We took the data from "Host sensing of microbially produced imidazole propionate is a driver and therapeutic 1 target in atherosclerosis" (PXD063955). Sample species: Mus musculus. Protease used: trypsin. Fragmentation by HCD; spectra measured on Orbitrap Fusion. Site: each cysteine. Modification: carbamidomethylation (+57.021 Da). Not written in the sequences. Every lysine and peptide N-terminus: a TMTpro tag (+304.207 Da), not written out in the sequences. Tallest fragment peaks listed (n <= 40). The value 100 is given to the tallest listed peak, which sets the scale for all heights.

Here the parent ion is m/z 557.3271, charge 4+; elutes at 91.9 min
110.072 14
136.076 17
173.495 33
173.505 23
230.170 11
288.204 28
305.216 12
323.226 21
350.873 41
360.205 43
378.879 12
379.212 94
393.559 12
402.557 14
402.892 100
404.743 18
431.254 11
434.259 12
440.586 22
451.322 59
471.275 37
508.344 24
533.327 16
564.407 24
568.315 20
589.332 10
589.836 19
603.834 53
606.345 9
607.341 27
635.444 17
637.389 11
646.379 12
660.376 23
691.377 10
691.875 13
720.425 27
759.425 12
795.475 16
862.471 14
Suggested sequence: unassigned
Observed mass: 2225.279 Da